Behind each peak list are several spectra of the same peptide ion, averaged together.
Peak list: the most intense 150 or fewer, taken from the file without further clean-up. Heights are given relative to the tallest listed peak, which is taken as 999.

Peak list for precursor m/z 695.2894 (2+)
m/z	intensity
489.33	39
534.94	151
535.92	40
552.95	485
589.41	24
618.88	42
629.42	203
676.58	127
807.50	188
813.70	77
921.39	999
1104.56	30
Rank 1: TS[Phospho]SIDGNM[Oxidation]NNIK, 0.35 or T[Phospho]SSIDGNM[Oxidation]NNIK, 0.15 or TSS[Phospho]IDGNM[Oxidation]NNIK, 0.10
Fragment assignments (first sequence):
y8: 921.39
y10-NH3: 1104.56

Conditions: The sample was obtained from Plasmodium falciparum. Peptides were fragmented with CID. Fragment m/z values are accurate only to about 0.5.